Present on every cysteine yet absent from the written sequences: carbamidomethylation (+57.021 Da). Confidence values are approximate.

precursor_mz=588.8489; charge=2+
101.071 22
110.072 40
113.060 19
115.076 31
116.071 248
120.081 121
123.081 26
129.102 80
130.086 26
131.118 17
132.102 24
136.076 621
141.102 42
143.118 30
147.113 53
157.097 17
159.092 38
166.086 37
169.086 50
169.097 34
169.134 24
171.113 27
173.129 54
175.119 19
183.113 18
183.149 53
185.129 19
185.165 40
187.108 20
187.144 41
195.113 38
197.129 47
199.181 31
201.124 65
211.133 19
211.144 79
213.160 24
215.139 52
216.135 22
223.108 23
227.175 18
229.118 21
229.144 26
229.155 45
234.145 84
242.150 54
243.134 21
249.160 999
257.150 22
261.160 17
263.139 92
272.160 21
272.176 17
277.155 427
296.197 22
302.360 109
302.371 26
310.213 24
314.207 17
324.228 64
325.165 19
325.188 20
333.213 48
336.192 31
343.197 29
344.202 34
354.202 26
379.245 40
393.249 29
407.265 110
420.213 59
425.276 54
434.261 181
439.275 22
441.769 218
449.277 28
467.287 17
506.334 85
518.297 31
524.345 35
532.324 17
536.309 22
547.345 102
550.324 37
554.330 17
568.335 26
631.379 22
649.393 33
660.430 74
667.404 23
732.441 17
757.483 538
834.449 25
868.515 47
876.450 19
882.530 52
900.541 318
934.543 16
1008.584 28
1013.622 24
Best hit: YIE(me)PLITVSK [90%]
Theoretical neutral mass: 1175.6802 Da
Explained intensity: 69%
Backbone bonds with an ion: 9 of 9
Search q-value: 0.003
Protein's organism: Legionella pneumophila
Measured neutral mass: 1175.683 Da
Interpreted peaks:
* 129.102 = y1-H2O
* 130.086 = y1-NH3
* 136.076 = Imm-Y
* 147.113 = y1
* 169.097 = internal VS-H2O
* 173.129 = internal TV-CO
* 183.113 = internal TV-H2O
* 183.149 = internal PL-CO
* 187.108 = internal VS
* 187.144 = internal IT-CO
* 197.129 = internal IT-H2O
* 199.181 = internal LI-CO
* 201.124 = internal TV
* 211.144 = internal PL
* 215.139 = internal IT
* 216.135 = y2-H2O
* 227.175 = internal LI
* 229.155 = internal IE(me)-CO
* 234.145 = y2
* 249.160 = a2
* 257.150 = internal IE(me)
* 277.155 = b2
* 296.197 = internal ITV-H2O
* 314.207 = internal ITV
* 324.228 = internal PLI
* 333.213 = y3
* 336.192 = internal IE(me)P-H2O
* 354.202 = internal IE(me)P
* 379.245 = y7 2+
* 420.213 = b3
* 425.276 = internal PLIT
* 434.261 = y4
* 441.769 = y8-H2O 2+
* 467.287 = internal IE(me)PL
* 524.345 = internal PLITV
* 547.345 = y5
* 660.430 = y6
* 757.483 = y7
* 882.530 = y8-H2O
* 900.541 = y8
* 1013.622 = y9

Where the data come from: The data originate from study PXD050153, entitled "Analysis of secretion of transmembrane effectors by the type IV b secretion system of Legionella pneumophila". In terms of species, the sample is from Legionella pneumophila. Cleaved with trypsin. Instrument: Q Exactive, HCD.